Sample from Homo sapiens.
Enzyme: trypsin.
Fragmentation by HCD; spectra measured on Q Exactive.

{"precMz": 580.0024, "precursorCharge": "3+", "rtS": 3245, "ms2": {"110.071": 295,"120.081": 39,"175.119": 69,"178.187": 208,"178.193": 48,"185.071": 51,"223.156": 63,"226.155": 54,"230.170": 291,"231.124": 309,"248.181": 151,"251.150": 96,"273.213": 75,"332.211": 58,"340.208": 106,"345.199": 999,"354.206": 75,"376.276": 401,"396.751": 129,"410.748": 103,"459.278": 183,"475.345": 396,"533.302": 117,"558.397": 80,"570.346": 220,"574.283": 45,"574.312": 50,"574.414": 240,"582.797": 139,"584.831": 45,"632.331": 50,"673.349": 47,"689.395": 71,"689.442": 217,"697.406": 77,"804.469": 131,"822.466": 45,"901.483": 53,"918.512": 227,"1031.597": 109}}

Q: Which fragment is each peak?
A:
- y1, 376.276
- y2, 475.345
- y3, 574.414
- y4, 689.442
- y5, 804.469
- y6, 918.512
- y7, 1031.597
- y8²⁺, 584.831
- b3, 570.346
- b4²⁺, 354.206
- b5²⁺, 410.748
- b8²⁺, 582.797
- b9²⁺, 632.331
- y6-NH3, 901.483
- b4-H2O, 689.395
- b4-H2O²⁺, 345.199
- b8-NH3²⁺, 574.283
- b10-NH3²⁺, 673.349
- HL-CO internal, 223.156
- HL internal, 251.150
- immonium H, 110.071
- tag ion, 230.170

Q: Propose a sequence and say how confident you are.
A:
1) DPK[TMT6plex]HLNDDVVK[TMT6plex] | 0.99

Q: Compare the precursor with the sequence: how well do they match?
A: Expected m/z 580.0015; deviation +1.5 ppm.

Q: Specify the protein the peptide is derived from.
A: Caveolin-1 (CAV1, Q03135), residues 55 to 65.

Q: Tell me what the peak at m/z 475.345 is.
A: m/z 475.345 = y2; the last 2 residues (VK), charge 1+.